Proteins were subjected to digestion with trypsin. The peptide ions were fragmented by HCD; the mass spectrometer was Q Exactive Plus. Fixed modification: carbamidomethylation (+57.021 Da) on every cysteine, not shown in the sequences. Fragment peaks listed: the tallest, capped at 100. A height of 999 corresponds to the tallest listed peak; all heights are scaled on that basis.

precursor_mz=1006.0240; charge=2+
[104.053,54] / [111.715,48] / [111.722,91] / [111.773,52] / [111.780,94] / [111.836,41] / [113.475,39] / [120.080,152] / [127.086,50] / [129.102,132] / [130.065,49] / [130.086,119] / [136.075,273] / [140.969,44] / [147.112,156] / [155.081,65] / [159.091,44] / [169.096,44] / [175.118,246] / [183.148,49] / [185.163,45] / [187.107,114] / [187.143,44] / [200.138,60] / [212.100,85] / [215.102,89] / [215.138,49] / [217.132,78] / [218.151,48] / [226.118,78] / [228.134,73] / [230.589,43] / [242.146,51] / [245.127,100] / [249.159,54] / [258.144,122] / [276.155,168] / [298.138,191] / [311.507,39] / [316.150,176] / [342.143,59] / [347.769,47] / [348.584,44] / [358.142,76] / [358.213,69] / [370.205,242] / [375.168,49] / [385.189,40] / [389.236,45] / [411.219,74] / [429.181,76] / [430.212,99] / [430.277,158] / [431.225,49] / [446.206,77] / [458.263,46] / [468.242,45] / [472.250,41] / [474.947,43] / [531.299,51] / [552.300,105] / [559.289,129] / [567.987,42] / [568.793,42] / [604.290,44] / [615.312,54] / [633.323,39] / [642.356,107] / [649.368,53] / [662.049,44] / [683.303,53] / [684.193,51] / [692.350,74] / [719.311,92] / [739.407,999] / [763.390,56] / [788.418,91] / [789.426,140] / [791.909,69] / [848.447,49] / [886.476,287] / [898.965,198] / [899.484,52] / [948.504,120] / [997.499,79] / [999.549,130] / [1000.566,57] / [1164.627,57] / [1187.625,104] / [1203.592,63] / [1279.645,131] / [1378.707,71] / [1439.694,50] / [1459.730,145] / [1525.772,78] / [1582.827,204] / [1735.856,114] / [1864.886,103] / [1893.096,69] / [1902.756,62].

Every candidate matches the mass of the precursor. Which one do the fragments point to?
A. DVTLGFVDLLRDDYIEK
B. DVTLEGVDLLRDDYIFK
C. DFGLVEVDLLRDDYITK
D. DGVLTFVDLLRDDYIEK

Candidate A.

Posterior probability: 99%
Peaks accounted for: imm. F = 120.080; y1-H2O = 129.102; y1-NH3 = 130.086; imm. Y = 136.075; y1 = 147.112; a2 = 187.107; b2 = 215.102; y2-H2O = 258.144; y2 = 276.155; b3-H2O = 298.138; b3 = 316.150; y3 = 389.236; b4-H2O = 411.219; b5-H2O = 468.242; y4 = 552.300; b6-H2O = 615.312; b6 = 633.323; y12++ = 763.390; y13++ = 791.909; y14++ = 848.447; y15++ = 898.965; y16++ = 948.504; precursor-NH3++ = 997.499; y9 = 1164.627; y10 = 1279.645; y11 = 1378.707; b13 = 1459.730; y12 = 1525.772; y13 = 1582.827; b15 = 1735.856; b16 = 1864.886